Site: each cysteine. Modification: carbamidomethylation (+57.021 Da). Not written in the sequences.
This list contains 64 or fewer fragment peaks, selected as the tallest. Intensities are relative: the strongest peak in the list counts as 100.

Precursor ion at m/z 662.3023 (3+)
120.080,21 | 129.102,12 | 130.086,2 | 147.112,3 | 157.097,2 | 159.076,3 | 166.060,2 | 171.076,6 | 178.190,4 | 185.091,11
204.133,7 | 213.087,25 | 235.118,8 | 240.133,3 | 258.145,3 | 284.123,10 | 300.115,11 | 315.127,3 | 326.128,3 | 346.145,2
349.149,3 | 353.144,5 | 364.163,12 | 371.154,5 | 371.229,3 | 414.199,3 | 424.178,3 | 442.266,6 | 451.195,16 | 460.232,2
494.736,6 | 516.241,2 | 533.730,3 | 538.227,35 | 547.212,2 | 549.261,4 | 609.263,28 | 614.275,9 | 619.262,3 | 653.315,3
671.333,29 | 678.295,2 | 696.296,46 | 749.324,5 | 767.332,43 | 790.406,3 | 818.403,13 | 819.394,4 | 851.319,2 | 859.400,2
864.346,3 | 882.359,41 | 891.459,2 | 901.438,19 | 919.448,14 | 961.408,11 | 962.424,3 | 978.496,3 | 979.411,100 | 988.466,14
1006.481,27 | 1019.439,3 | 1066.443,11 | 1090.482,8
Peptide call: KELAGGDFTSPDASASSCGK
Assignment confidence: very high
Modified residues: only the fixed ones | Elemental formula: C81H129N23O33S | Precursor error: +0.3 ppm | Bond coverage: 16 of 19 | Neutral mass: 1983.885 Da
Annotation:
- 147.112: y1
- 204.133: y2
- 364.163: y3
- 451.195: y4
- 538.227: y5
- 609.263: y6
- 696.296: y7
- 767.332: y8
- 882.359: y9
- 979.411: y10
- 1066.443: y11
- 533.730: y11++
- 258.145: b2
- 371.229: b3
- 442.266: b4
- 671.333: b7
- 818.403: b8
- 919.448: b9
- 460.232: b9++
- 1006.481: b10
- 129.102: y1-H2O
- 130.086: y1-NH3
- 749.324: y8-H2O
- 864.346: y9-H2O
- 961.408: y10-H2O
- 240.133: b2-H2O
- 901.438: b9-H2O
- 988.466: b10-H2O
- 494.736: b10-H2O++
- 790.406: a8
- 891.459: a9
- 157.097: int SP-CO
- 159.076: int AS
- 185.091: int SP
- 213.087: int PD
- 284.123: int PDA
- 371.154: int SPDA
- 120.080: immonium F

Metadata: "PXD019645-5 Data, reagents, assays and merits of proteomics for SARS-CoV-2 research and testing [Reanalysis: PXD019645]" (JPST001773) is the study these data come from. Deep-scale proteomes of cell line models used in SARS-CoV-2 research (Calu-3, Caco-2, ACE2-transfected A549, Vero E6) and proteome changes upon viral infection of Vero E6 cells, reanalysed here. The proteins were cleaved with trypsin. Note that the instrument was Orbitrap Fusion Lumos.